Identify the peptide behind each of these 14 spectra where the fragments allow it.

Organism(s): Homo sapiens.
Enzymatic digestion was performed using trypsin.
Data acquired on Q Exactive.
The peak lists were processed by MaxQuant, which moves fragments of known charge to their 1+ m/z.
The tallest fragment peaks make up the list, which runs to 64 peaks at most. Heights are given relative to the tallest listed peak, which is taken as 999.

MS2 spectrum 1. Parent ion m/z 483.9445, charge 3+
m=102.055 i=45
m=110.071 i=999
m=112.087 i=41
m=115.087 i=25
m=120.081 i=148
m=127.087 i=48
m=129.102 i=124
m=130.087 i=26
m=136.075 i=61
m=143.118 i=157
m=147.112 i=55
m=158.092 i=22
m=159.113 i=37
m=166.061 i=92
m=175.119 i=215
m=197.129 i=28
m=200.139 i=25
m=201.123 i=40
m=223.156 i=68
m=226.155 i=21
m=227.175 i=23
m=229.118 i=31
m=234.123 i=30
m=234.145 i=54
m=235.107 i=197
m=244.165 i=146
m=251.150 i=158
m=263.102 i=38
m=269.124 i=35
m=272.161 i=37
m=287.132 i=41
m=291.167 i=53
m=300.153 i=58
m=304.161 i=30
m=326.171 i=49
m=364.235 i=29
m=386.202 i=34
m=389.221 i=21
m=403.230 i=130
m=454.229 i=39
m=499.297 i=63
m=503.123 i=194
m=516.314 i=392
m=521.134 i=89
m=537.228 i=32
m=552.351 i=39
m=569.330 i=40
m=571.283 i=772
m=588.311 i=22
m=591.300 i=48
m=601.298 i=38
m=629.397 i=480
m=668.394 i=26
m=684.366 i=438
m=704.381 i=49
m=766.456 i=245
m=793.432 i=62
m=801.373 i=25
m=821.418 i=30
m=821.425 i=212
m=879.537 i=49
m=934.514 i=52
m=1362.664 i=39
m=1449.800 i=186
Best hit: (+57.02)-RIEDIHLLVER, 40%; alternatively RIE(+57.02)DIHLLVER, 15%; alternatively RIED(+57.02)IHLLVER, 15%; alternatively none of these, 30%
These differ only in where the modification sits.
Fragment ions under the best match:
y1: 175.119
y2: 304.161
y3: 403.230
y4: 516.314
y5: 629.397
y6: 766.456
y7: 879.537
b4: 571.283
b5: 684.366
b6: 821.425
b7: 934.514
y1-NH3: 158.092
y2-NH3: 287.132
y3-NH3: 386.202
a6: 793.432
int. DI-CO: 201.123
int. IH-CO: 223.156
int. LL: 227.175
int. DI: 229.118
int. IH: 251.150
int. IHL: 364.235
E immonium: 102.055
H immonium: 110.071
R-NH3 immonium: 112.087

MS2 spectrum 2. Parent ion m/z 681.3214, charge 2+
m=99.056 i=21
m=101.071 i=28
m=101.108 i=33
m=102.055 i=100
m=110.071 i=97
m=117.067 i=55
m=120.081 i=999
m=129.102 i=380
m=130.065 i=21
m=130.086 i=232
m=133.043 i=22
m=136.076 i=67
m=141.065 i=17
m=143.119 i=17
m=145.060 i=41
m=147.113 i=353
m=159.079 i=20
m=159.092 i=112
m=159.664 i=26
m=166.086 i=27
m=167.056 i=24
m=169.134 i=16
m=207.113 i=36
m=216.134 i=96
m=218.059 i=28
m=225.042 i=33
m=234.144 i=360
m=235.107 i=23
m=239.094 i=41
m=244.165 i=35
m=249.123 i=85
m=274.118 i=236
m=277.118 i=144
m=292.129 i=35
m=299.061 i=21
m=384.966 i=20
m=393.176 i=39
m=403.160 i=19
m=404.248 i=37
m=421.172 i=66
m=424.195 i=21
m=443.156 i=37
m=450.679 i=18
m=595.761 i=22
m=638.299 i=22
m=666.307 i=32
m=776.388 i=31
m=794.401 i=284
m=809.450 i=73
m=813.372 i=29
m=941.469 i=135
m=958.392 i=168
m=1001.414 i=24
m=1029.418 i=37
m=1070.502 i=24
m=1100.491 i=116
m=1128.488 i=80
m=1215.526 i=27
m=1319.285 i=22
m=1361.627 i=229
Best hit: GSFEFPVGDAVSK, carrying a sodium ion in place of a proton (+21.982 Da) at an undetermined site, 90%
Fragment ions:
y1: 147.113
y2: 234.144
y4: 404.248
y8: 794.401
y9: 941.469
y10: 1070.502
b2: 145.060
b3: 292.129
b4: 421.172
b9: 958.392
b10: 1029.418
b11: 1128.488
b12: 1215.526
y1-H2O: 129.102
y1-NH3: 130.086
y2-H2O: 216.134
y8-H2O: 776.388
b3-H2O: 274.118
b4-H2O: 403.160
a2: 117.067
a4: 393.176
precursor: 1361.627
int. SF-CO: 207.113
int. SF: 235.107
int. FE-CO: 249.123
int. FE: 277.118
K immonium: 101.108
E immonium: 102.055
F immonium: 120.081

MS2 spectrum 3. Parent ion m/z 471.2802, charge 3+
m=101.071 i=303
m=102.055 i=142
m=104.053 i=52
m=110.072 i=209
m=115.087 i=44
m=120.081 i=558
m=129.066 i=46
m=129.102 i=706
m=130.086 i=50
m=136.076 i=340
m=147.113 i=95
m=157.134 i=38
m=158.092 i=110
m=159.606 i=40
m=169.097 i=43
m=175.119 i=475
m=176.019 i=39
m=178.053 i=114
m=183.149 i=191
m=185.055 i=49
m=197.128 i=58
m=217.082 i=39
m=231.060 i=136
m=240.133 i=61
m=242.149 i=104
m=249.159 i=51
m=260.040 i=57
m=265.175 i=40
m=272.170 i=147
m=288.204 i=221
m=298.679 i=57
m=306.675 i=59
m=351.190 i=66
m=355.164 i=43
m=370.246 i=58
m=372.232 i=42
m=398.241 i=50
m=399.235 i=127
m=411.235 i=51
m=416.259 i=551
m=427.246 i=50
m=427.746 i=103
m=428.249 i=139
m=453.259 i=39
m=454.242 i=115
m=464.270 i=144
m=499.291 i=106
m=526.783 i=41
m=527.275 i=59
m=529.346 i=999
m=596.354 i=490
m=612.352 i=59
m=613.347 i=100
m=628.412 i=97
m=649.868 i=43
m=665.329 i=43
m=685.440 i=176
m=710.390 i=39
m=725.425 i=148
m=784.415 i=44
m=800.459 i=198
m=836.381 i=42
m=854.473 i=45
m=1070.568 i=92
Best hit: IKQLEN(+0.98)GVLQIR, 98%
Modifications: deamidation on N6 | Monoisotopic mass: 1410.8195 Da | Bonds covered: 9 of 11 | Protein match: Roundabout homolog 1 (ROBO1, Q9Y6N7) | Order not shown by the fragments: K2-Q3, L4-E5
Fragment ions:
y1: 175.119
y2: 288.204
y3: 416.259
y4: 529.346
y4^2: 265.175
y5: 628.412
y6: 685.440
y7: 800.459
y11^2: 649.868
b3: 370.246
b7: 784.415
y1-NH3: 158.092
y3-NH3: 399.235
int. GVLQ: 398.241
Q immonium: 101.071
E immonium: 102.055

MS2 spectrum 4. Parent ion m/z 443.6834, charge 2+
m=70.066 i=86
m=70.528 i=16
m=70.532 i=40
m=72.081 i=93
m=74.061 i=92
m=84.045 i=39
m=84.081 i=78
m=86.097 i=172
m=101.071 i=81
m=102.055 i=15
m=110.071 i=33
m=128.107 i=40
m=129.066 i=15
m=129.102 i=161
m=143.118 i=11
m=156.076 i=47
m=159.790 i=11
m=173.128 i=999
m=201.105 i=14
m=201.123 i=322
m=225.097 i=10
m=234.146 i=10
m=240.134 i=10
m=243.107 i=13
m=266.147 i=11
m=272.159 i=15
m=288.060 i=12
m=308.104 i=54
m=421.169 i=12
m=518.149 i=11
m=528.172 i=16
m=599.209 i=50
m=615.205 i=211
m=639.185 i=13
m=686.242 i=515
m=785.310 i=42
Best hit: TVAPTEC(+57.02)S with a sodium ion in place of a proton (+21.982 Da); the site is not settled, 90%
Fragment ions:
y4: 518.149
y5: 615.205
y6: 686.242
y7: 785.310
b2: 201.123
b3: 272.159
a1: 74.061
a2: 173.128
int. APTE(+21.98): 421.169
P immonium: 70.066
V immonium: 72.081

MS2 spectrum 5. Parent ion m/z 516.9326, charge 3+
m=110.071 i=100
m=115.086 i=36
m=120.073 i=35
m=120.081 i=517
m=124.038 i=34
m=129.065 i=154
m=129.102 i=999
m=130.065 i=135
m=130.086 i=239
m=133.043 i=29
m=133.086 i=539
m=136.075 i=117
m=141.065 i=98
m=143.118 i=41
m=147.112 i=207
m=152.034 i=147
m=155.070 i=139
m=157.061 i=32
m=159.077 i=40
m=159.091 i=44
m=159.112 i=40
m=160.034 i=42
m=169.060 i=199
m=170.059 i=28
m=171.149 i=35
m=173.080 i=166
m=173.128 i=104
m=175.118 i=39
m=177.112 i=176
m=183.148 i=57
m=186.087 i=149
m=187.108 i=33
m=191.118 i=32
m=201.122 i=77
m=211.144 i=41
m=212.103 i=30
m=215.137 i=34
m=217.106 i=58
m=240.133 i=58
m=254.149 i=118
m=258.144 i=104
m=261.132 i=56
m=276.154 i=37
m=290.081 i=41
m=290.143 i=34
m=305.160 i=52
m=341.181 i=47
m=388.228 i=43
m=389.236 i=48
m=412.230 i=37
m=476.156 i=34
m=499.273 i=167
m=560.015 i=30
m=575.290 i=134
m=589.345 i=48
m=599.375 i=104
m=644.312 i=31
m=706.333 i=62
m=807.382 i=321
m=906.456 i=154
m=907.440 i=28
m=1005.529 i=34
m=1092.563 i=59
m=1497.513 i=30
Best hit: GQGTLSVVTMYH(+57.02)AK, 70%; alternatively none of these, 30%
Fragment ions:
y1: 147.112
y3: 412.230
y4: 575.290
y5: 706.333
y6: 807.382
y7: 906.456
b2: 186.087
y1-H2O: 129.102
y1-NH3: 130.086
y2-NH3: 201.122
b2-NH3: 169.060
H immonium: 110.071
Y immonium: 136.075

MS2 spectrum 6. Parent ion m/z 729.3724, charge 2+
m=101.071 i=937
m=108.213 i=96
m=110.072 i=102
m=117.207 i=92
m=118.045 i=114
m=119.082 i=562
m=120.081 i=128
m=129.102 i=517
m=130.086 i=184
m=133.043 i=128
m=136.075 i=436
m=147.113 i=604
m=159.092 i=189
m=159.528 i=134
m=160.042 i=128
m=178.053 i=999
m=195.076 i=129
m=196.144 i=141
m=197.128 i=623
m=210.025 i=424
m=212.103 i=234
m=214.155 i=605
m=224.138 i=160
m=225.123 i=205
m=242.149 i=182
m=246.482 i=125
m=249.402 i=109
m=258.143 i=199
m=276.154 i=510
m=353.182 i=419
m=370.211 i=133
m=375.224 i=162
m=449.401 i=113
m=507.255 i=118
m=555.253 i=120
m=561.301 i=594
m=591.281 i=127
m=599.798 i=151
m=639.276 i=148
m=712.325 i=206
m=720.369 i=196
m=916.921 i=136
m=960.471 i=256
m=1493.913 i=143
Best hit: QLQQGDQVWVEK, 99%
Modifications: none | Monoisotopic mass: 1456.7310 Da | Bonds covered: 7 of 11 | Protein match: Complement C1q subcomponent subunit A (C1QA, P02745) | Order not shown by the fragments: Q1-L2, G5-V8
Fragment ions:
y1: 147.113
y2: 276.154
y3: 375.224
y4: 561.301
y8: 960.471
b2: 242.149
b3: 370.211
y1-H2O: 129.102
y1-NH3: 130.086
y2-H2O: 258.143
y10-H2O^2: 599.798
b2-H2O: 224.138
b2-NH3: 225.123
b3-NH3: 353.182
a1: 101.071
a2: 214.155
precursor-H2O^2: 720.369
W immonium: 159.092

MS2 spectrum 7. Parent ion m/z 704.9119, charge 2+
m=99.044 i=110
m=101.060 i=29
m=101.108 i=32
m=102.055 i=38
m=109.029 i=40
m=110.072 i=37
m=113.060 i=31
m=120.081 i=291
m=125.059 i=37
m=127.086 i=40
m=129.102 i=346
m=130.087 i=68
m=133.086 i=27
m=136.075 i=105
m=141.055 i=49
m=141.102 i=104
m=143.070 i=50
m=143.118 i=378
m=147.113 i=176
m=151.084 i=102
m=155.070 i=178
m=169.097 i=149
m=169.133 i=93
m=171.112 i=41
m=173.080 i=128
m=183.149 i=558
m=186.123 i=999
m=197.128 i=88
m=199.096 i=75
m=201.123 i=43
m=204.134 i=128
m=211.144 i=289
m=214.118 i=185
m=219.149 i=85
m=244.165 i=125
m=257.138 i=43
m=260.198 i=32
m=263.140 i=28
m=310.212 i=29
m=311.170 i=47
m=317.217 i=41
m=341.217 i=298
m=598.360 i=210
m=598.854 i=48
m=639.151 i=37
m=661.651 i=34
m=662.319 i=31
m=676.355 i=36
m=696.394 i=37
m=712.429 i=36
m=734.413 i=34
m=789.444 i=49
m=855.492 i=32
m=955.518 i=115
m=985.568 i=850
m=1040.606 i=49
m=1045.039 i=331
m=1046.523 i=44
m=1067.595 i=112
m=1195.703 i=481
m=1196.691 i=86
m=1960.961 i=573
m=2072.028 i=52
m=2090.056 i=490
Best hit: NVPLPVIAELPPK with a sodium ion in place of a proton (+21.982 Da); the site is not settled, 90%
Fragment ions:
y1: 147.113
y2: 244.165
y3: 341.217
y6: 676.355
y7: 789.444
y9: 985.568
y11: 1195.703
y11^2: 598.360
b2: 214.118
b3: 311.170
b9: 955.518
y1-H2O: 129.102
y1-NH3: 130.087
a2: 186.123
precursor-NH3^2: 696.394
int. VPL: 310.212
K immonium: 101.108

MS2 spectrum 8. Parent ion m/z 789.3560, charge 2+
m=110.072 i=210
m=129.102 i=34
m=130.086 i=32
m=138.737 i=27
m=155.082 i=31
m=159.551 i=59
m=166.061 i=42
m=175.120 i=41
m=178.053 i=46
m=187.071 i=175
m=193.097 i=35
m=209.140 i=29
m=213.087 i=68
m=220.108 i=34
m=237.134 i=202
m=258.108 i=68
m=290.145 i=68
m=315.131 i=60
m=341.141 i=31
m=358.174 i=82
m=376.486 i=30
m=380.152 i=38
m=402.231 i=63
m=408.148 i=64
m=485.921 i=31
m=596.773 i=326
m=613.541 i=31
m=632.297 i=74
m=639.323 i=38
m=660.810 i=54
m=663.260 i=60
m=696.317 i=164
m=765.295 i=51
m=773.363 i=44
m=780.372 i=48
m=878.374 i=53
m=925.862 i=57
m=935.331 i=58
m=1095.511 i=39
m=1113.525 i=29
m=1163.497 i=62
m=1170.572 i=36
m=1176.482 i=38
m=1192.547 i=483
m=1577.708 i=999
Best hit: GEAGAPGEEDIQGPTK + a sodium ion in place of a proton (+21.982 Da) (site open), 90%
Protein match: Secretogranin-1 (CHGB, P05060)
Fragment ions:
y4: 402.231
y7: 780.372
y10: 1095.511
y11: 1192.547
y11^2: 596.773
y12^2: 632.297
y13^2: 660.810
y14^2: 696.317
b2: 187.071
b3: 258.108
b4: 315.131
b10: 935.331
b12: 1176.482
y1-H2O: 129.102
y1-NH3: 130.086
precursor: 1577.708
int. PGEED(+21.98)I: 663.260

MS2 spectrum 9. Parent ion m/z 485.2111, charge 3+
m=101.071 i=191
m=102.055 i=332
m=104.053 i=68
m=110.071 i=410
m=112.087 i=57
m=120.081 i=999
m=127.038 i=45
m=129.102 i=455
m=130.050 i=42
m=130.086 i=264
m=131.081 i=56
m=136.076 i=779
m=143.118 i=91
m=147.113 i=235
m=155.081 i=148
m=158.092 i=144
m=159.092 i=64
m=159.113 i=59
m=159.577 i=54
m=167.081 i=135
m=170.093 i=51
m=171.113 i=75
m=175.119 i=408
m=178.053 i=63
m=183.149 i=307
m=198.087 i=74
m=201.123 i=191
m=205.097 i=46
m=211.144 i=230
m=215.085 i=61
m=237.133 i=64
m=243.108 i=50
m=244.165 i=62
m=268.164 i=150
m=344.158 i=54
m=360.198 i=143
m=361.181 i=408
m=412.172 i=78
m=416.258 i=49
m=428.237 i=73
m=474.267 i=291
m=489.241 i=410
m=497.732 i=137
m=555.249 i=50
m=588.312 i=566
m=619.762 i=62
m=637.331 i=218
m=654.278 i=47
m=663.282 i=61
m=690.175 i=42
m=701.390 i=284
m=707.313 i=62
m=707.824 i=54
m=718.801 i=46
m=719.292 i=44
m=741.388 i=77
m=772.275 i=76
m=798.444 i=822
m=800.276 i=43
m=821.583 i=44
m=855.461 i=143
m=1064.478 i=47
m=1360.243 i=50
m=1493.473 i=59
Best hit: QSEDSTFYLGER + a sodium ion in place of a proton (+21.982 Da) (site open), 90%
Protein match: Ceruloplasmin (CP, P00450)
Fragment ions:
y1: 175.119
y3: 361.181
y4: 474.267
y5: 637.331
y9^2: 555.249
y10^2: 619.762
y11^2: 663.282
y1-NH3: 158.092
y3-NH3: 344.158
y11-H2O^2: 654.278
b2-H2O: 198.087
b7-NH3: 800.276
a1: 101.071
E immonium: 102.055
R-NH3 immonium: 112.087
F immonium: 120.081
Y immonium: 136.076

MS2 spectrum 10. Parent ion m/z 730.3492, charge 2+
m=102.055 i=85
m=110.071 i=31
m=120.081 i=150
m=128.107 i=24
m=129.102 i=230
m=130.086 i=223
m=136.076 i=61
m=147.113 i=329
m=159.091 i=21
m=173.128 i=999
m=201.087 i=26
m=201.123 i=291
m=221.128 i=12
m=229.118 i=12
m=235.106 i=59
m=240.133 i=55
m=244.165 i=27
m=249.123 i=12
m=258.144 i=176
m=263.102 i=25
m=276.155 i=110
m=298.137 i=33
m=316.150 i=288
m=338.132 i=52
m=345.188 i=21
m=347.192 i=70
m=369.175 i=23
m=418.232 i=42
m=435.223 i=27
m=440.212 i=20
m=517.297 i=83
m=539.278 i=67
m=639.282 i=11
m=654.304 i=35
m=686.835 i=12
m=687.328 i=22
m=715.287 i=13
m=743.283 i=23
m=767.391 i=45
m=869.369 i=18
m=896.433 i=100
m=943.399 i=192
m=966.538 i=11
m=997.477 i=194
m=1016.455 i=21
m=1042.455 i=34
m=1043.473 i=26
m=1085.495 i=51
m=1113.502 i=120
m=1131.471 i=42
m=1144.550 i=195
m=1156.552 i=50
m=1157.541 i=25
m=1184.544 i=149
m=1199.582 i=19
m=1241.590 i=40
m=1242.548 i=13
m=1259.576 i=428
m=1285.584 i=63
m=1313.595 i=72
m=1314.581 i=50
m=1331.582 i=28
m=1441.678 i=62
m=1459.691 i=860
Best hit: SLDFTELDVAAEK, carrying a sodium ion in place of a proton (+21.982 Da) at an undetermined site, 90%
Protein match: Angiotensinogen (AGT, P01019)
Fragment ions:
y1: 147.113
y2: 276.155
y3: 347.192
y4: 418.232
y5: 517.297
y6: 654.304
y7: 767.391
y8: 896.433
y9: 997.477
y10: 1144.550
y11: 1259.576
y12^2: 686.835
b2: 201.123
b3: 316.150
b8: 943.399
b10: 1113.502
b11: 1184.544
b12: 1313.595
y1-H2O: 129.102
y1-NH3: 130.086
y2-H2O: 258.144
y11-NH3: 1242.548
b3-H2O: 298.137
a2: 173.128
a11: 1156.552
a12: 1285.584
precursor: 1459.691
int. AE: 201.087
int. FT-CO: 221.128
int. LD: 229.118
int. DF-CO: 235.106
int. FT: 249.123
int. DF: 263.102
E immonium: 102.055
F immonium: 120.081

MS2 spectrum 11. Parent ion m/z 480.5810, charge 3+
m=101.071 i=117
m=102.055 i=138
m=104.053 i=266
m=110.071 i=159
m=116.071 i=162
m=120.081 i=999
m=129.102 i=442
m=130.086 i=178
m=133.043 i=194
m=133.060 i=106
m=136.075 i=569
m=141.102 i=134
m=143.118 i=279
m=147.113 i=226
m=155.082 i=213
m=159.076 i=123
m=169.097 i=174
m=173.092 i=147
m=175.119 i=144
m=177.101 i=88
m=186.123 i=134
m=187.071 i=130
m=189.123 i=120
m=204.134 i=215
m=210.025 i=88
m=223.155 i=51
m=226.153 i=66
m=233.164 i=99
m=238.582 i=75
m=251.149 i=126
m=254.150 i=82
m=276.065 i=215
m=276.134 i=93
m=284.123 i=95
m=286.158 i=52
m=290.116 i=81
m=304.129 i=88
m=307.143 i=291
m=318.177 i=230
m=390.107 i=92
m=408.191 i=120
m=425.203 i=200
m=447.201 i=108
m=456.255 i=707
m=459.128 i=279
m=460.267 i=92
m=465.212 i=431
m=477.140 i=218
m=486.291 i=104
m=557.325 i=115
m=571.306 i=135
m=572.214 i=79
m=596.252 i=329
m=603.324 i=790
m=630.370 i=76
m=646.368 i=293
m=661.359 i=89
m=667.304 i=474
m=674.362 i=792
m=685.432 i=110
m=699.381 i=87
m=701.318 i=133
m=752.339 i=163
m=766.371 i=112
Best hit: unidentified

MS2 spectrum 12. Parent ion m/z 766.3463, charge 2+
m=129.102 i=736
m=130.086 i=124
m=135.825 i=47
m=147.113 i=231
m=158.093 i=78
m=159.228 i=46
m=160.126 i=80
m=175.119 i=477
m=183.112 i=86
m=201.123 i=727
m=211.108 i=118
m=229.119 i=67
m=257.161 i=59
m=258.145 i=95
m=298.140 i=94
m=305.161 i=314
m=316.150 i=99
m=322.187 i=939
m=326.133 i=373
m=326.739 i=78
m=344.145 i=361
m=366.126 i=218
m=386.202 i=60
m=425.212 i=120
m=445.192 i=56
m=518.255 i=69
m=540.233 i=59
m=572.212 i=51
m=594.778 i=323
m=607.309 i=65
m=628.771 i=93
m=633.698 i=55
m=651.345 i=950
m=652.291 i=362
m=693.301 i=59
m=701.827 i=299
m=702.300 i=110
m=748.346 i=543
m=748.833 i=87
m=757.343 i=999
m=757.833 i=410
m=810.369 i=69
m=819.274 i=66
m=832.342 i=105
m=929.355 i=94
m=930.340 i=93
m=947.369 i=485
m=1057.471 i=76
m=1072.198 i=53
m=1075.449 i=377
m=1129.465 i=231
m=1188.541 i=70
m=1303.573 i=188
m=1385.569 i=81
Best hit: EVDLKDYEDQQK with a sodium ion in place of a proton (+21.982 Da); the site is not settled, 90%
Protein match: Fibrinogen alpha chain (FGA, P02671)
Fragment ions:
y1: 147.113
y4: 518.255
y6: 832.342
y7: 947.369
y9: 1188.541
y9^2: 594.778
y10: 1303.573
y10^2: 652.291
y11^2: 701.827
b2: 229.119
b3: 344.145
b9: 1129.465
b11: 1385.569
b11^2: 693.301
y1-H2O: 129.102
y1-NH3: 130.086
y2-H2O: 257.161
y2-NH3: 258.145
y3-NH3: 386.202
y7-H2O: 929.355
y7-NH3: 930.340
b2-H2O: 211.108
b3-H2O: 326.133
a2: 201.123
a3: 316.150
precursor-H2O^2: 757.343
precursor-NH3^2: 757.833

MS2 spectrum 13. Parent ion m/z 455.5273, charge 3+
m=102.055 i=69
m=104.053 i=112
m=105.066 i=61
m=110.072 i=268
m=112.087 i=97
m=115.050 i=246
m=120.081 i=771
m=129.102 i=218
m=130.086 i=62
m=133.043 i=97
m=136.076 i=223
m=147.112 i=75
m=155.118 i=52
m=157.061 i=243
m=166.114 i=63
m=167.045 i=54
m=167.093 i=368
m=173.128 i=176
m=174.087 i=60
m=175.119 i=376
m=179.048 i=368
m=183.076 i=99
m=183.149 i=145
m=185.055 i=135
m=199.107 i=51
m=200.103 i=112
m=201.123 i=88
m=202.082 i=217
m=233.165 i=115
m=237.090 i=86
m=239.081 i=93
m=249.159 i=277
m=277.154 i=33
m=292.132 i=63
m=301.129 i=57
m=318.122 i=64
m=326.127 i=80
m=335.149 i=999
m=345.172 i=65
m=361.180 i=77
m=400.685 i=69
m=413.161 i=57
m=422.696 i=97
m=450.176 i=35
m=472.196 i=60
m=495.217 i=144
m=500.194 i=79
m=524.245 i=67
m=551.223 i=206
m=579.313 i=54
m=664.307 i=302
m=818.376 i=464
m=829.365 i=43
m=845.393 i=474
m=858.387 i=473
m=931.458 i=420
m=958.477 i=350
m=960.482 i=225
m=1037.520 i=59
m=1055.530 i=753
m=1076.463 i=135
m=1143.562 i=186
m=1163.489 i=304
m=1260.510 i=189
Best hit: SNSSMH(+57.02)ITDC(+57.02)R, 75%; alternatively none of these, 25%
Fragment ions:
y1: 175.119
y2: 335.149
y3: 450.176
y4: 551.223
y5: 664.307
y6: 858.387
y7^2: 495.217
y8: 1076.463
y9: 1163.489
b2: 202.082
y2-NH3: 318.122
y10-NH3: 1260.510
b2-NH3: 185.055
a2: 174.087
int. SMH(+57.02): 413.161
int. SSMH(+57.02): 500.194
int. H(+57.02)ITD: 524.245
M immonium: 104.053
H immonium: 110.072
R-NH3 immonium: 112.087
C(cam) immonium: 133.043

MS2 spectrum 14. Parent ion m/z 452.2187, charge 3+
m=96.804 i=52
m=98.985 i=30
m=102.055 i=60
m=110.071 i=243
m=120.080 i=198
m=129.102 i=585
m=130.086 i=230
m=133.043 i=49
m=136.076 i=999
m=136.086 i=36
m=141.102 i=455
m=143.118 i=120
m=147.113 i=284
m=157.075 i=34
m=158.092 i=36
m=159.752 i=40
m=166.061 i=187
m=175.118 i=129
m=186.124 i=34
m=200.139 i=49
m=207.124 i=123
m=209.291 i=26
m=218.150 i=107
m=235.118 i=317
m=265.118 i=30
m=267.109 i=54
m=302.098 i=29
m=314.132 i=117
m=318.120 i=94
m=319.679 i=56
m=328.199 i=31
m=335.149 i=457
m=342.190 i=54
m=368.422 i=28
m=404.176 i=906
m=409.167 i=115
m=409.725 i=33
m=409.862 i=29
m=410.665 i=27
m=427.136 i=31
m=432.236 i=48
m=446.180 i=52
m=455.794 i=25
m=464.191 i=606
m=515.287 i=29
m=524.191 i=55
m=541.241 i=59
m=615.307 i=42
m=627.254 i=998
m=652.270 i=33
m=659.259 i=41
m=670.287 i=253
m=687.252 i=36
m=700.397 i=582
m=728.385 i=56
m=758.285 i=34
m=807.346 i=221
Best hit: KK(+57.02)DEGLYEC(+57.02)R, 25%; alternatively KKDE(+57.02)GLYEC(+57.02)R, 20%; alternatively KKD(+57.02)EGLYEC(+57.02)R, 20%; alternatively none of these, 35%
These differ only in where the modification sits.
Fragment ions under the best match:
y1: 175.118
y2: 335.149
y3: 464.191
y4: 627.254
y4^2: 314.132
b5: 615.307
b6: 728.385
y1-NH3: 158.092
y2-NH3: 318.120
y3-H2O: 446.180
a6: 700.397
int. DEG: 302.098
E immonium: 102.055
C(cam) immonium: 133.043
Y immonium: 136.076